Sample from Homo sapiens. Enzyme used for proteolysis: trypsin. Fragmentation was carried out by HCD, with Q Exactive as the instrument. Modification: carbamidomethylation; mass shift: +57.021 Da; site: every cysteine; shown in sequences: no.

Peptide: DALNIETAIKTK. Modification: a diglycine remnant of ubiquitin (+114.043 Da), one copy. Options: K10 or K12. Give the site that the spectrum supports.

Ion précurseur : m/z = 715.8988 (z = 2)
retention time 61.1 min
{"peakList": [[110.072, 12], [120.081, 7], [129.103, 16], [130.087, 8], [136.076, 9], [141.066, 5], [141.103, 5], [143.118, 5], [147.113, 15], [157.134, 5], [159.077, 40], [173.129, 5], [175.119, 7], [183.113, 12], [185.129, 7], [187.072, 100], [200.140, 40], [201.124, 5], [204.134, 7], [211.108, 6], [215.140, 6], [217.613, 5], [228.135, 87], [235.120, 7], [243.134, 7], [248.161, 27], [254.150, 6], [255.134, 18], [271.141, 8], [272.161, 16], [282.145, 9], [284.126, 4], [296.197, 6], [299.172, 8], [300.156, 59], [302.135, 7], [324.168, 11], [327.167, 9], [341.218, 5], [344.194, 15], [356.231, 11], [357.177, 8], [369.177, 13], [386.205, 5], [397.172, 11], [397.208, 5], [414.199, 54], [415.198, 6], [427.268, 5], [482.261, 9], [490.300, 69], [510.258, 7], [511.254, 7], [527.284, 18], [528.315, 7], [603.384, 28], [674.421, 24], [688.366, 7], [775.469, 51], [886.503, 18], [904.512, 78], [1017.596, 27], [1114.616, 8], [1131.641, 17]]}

With the modification at K10, the peptide reads DALNIETAIK(+114.04)TK. When tested against y1 at 147.113 and y2 at 248.161, the placement at K10 holds and the placement at K12 does not.

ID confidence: 0.99
What each peak is: 129.103 (y1-H2O), 130.087 (y1-NH3), 147.113 (y1), 157.134 (internal-AL-CO), 159.077 (a2), 185.129 (internal-AL), 187.072 (b2), 200.140 (internal-LN-CO), 215.140 (internal-IE-CO), 228.135 (internal-LN), 243.134 (internal-IE), 248.161 (y2), 272.161 (a3), 282.145 (b3-H2O), 284.126 (internal-ETA-H2O), 299.172 (internal-ALN), 300.156 (b3), 302.135 (internal-ETA), 341.218 (internal-LNI), 344.194 (internal-K(+114.04)T), 356.231 (internal-IK(+114.04)), 357.177 (internal-NIE), 386.205 (a4), 397.172 (b4-NH3), 414.199 (b4), 427.268 (internal-AIK(+114.04)), 490.300 (y3), 510.258 (b5-NH3), 527.284 (b5), 528.315 (internal-TAIK(+114.04)), 603.384 (y4), 674.421 (y5), 775.469 (y6), 886.503 (y7-H2O), 904.512 (y7), 1017.596 (y8), 1114.616 (y9-NH3), 1131.641 (y9)